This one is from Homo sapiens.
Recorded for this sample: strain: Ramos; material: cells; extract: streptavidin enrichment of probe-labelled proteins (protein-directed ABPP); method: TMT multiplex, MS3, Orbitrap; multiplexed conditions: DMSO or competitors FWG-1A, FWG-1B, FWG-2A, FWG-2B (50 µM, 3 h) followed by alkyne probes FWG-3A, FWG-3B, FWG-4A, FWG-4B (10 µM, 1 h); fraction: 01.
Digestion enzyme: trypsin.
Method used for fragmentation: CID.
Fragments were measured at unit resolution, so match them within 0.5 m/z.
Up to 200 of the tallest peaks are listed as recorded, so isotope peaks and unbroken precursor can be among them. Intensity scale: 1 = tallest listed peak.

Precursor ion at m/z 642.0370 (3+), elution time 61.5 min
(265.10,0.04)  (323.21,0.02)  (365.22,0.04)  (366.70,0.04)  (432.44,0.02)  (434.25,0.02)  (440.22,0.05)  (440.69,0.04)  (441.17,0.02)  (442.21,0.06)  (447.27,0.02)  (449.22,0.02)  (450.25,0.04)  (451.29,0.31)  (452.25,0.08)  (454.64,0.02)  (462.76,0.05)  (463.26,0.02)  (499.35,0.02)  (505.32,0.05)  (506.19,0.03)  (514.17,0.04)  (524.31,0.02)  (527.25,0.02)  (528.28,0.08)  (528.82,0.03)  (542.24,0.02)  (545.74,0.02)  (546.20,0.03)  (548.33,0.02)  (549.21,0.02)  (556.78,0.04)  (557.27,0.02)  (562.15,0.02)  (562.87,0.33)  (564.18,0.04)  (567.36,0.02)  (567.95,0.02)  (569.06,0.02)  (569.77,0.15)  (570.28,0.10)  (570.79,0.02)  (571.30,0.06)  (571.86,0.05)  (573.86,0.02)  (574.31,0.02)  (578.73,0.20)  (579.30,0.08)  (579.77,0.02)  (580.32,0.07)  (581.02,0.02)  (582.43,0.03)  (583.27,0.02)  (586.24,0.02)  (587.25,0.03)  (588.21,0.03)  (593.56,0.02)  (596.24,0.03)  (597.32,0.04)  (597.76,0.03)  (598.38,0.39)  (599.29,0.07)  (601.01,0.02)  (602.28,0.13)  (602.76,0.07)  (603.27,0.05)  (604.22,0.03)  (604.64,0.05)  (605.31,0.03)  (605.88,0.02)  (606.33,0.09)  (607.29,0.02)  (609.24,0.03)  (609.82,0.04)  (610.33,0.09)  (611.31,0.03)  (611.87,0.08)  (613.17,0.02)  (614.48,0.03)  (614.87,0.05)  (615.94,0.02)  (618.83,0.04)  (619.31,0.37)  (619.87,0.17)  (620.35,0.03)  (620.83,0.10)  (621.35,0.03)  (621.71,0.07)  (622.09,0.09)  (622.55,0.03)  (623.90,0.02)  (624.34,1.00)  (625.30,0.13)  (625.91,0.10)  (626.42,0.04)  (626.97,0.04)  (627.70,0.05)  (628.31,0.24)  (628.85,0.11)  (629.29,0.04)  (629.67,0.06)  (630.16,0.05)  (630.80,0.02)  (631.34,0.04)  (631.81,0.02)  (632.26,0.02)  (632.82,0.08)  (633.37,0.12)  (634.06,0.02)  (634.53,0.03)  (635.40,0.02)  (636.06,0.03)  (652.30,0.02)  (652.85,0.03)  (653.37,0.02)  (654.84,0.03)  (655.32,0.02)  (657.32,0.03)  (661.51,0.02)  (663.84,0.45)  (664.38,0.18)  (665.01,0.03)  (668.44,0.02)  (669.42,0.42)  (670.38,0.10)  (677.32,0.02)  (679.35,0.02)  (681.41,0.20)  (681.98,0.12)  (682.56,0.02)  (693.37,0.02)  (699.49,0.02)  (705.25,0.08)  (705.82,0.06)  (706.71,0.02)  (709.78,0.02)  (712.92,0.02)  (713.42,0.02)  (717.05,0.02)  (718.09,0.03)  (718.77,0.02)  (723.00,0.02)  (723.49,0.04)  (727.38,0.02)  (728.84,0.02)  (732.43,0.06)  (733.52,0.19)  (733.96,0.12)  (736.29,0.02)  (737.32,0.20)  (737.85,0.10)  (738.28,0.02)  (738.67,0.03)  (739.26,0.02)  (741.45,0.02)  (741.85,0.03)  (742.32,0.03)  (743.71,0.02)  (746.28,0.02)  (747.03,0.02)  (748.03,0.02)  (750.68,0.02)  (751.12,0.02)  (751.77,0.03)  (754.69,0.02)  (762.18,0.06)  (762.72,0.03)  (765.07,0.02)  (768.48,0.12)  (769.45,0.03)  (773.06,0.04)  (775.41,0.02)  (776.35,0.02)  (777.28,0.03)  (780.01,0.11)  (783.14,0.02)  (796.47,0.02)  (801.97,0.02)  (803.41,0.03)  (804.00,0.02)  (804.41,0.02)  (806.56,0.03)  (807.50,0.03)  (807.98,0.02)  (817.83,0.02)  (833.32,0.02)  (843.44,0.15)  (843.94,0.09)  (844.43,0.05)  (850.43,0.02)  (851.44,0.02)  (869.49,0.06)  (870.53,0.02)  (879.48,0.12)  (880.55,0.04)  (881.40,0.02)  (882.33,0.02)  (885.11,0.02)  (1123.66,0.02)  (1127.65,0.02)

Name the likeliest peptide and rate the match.
1. (tmtpro)-HPLTGGGMTVAFK(tmtpro)	0.99

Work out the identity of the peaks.
ion	m/z
y1	451.29
y2	598.38
y3	669.42
y4	768.48
y5	869.49
b1	442.21
b8²⁺	528.28
b9²⁺	578.73
b11²⁺	663.84
b12²⁺	737.32
b9-H2O²⁺	569.77
b10-H2O²⁺	619.31
a3	624.34
y1 isotope	452.25
y2 isotope	599.29
y3 isotope	670.38
y4 isotope	769.45
y5 isotope	870.53

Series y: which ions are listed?
y1, y2, y3, y4 and y5.

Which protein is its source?
Squalene monooxygenase (SQLE, Q14534), residues 414 to 426.

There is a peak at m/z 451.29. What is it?
Assignment for m/z 451.29: y1, i.e. the last residue (K), charge 1+.

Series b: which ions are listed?
b1, b8, b9, b11 and b12.